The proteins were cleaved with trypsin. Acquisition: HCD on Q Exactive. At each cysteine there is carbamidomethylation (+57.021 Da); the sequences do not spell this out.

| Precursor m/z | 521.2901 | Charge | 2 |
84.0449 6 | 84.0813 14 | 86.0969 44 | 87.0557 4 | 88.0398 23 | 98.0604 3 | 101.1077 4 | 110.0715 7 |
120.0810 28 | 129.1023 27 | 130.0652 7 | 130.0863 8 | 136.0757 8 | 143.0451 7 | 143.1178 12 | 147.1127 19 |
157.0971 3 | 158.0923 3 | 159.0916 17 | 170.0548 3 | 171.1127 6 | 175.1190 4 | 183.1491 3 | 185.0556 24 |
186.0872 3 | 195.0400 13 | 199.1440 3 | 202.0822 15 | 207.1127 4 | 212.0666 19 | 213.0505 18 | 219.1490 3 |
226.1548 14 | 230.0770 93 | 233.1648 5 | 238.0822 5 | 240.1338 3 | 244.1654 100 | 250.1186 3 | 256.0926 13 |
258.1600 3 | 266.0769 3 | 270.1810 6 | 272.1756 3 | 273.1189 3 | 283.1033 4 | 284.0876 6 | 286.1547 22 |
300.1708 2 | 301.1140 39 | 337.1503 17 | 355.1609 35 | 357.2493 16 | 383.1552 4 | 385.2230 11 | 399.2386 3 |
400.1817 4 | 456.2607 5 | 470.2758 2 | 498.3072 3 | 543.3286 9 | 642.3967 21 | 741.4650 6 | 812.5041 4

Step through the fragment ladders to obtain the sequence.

The precursor ion (m/z 521.2901, charge 2+) has a neutral mass of 1040.566 Da.

y series from the C-terminal end, starting value H2O + H+ (19.018):
y1 147.1127: +128.0949 = K
y2 244.1654: +97.0527 = P
y3 357.2493: +113.0839 = L/I
y4 543.3286: +186.0793 = W
y5 642.3967: +99.0681 = V
y6 741.4650: +99.0683 = V
y7 812.5041: +71.0391 = A
Final y -> MH+: 229.07 = possibly D + N (order not shown)

Series: b; read from: N-terminus; start: a proton (1.007):
b2 230.0770: +229.0697 = possibly D + N (order not shown)
b3 301.1140: +71.0370 = A
b4 400.1817: +99.0677 = V

What the steps support is <229.0697>AVVWLPK; they leave the rest open. Read L as L or I.

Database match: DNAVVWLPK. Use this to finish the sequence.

DN accounts for the 229.0697 gap (calc. 229.070).
Whole peptide: calculated 1040.565 Da, measured 1040.566.

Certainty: very high
Annotated peaks: [(84.0813, "imm K-NH3"), (86.0969, "imm L/I"), (87.0557, "imm N"), (88.0398, "a1"), (101.1077, "imm K"), (129.1023, "y1-H2O"), (130.0863, "y1-NH3"), (143.1178, "int. AV-CO"), (147.1127, "y1"), (158.0923, "int. NA-CO"), (159.0916, "imm W"), (171.1127, "int. AV"), (186.0872, "int. NA"), (199.1440, "int. VV"), (202.0822, "a2"), (212.0666, "b2-H2O"), (213.0505, "b2-NH3"), (226.1548, "y2-H2O"), (230.0770, "b2"), (244.1654, "y2"), (258.1600, "int. VW-CO"), (270.1810, "int. AVV"), (272.1756, "int. WL-CO"), (273.1189, "a3"), (283.1033, "b3-H2O"), (284.0876, "b3-NH3"), (286.1547, "int. VW"), (300.1708, "int. WL"), (301.1140, "b3"), (357.2493, "y3"), (383.1552, "b4-NH3"), (385.2230, "int. VVW"), (399.2386, "int. VWL"), (400.1817, "b4"), (456.2607, "int. AVVW"), (498.3072, "int. VVWL"), (543.3286, "y4"), (642.3967, "y5"), (741.4650, "y6"), (812.5041, "y7")]